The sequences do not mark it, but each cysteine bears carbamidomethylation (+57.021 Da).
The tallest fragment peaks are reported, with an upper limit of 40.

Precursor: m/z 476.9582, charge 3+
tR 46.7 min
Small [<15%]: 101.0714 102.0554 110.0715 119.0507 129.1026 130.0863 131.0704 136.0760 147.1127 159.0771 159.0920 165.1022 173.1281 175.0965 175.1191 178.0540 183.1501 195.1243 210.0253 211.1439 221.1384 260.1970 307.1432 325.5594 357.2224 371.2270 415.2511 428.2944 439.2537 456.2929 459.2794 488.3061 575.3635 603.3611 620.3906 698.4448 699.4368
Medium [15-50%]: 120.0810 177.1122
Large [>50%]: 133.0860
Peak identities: 147.1127 y1; 260.1970 y2; 195.1243 y3++; 488.3061 y4; 698.4448 y6; 357.2224 b3; 456.2929 b4; 603.3611 b5; 129.1026 y1-H2O; 130.0863 y1-NH3; 371.2270 y3-H2O; 428.2944 a4; 575.3635 a5; 439.2537 internal PLVE; 101.0714 Imm-Q; 102.0554 Imm-E; 120.0810 Imm-F
Ranked matches:
1. RSLVFQPLVELK, secure, 99%
Mods: none | Elemental formula: C67H113N17O17 | Calculated mass: 1427.8500 Da | Intensity explained: 36% | Bond coverage: 8 of 11 | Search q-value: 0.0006

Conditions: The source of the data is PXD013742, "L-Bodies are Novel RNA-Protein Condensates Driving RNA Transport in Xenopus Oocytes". The origin of the sample is Xenopus laevis. The sample: material: oocyte lysate, cross-linked, size-exclusion void-volume fractions; time: stage II oocyte. Peptides were generated by digestion with trypsin. These spectra were measured on Q Exactive.